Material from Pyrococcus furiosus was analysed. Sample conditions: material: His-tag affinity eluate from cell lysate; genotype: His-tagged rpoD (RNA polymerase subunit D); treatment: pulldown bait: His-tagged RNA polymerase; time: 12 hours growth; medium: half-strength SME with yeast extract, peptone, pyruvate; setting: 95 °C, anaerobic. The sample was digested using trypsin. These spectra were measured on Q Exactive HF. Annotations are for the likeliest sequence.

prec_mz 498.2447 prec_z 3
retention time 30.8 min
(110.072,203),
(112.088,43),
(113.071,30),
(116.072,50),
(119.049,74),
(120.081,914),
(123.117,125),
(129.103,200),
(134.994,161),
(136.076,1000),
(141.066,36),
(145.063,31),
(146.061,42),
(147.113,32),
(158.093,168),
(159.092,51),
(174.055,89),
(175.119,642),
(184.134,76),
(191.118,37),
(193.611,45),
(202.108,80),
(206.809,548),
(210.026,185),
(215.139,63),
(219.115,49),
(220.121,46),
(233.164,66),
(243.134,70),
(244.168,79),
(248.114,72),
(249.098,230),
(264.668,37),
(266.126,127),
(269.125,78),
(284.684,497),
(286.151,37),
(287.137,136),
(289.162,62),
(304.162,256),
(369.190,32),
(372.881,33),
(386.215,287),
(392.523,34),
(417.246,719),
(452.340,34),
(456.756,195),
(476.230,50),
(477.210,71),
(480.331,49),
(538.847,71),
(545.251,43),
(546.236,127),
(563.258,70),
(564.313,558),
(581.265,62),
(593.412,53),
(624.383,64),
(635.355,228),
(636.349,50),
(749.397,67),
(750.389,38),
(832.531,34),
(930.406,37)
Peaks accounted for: 175.12 [y1], 304.16 [y2], 417.25 [y3], 564.31 [y4], 635.36 [y5], 749.40 [y6], 266.13 [b2], 581.27 [b5], 158.09 [y1-NH3], 286.15 [y2-H2O], 287.14 [y2-NH3], 248.11 [b2-H2O], 249.10 [b2-NH3], 476.23 [b4-H2O], 477.21 [b4-NH3], 563.26 [b5-H2O], 191.12 [internal AF-CO], 215.14 [internal IE-CO], 219.12 [internal AF], 243.13 [internal IE], 110.07 [imm(H)], 112.09 [imm(R-NH3)], 120.08 [imm(F)], 136.08 [imm(Y)]
Best hit: QHLDSYNAFIER (prob. 99%)
Modifications: none
Elemental formula: C66H97N19O21
Mass error: +1.1 ppm
Matched intensity: 60%
Backbone bonds with an ion: 8 of 11
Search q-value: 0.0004
Species: Pyrococcus furiosus
Stretches of unproven order: Q1-H2, L3-S5